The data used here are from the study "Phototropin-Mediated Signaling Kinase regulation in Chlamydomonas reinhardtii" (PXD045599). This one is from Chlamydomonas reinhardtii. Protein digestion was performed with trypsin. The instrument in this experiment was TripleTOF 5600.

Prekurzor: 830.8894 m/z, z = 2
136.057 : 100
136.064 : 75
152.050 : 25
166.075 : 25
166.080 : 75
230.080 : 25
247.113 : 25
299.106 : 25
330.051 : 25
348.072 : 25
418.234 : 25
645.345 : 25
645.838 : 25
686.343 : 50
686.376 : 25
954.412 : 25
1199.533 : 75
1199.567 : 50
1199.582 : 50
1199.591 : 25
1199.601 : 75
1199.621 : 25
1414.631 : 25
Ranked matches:
1. VM(+15.99)TNPSNTNGPNGDVK, fairly confident
PTMs: oxidation on M2 | Elemental formula: C66H109N21O27S | Protein match: Superoxide dismutase [Mn], mitochondrial (SODA, Q42684) | Measured neutral mass: 1659.764 Da | Order not shown by the fragments: V1-M2, T3-N4, P5-N9, G10-N12, G13-K16
What each peak is: y4+ = 418.234 | y7+ = 686.343 | y12+ = 1199.567 | y14+ = 1414.631 | b2+ = 247.113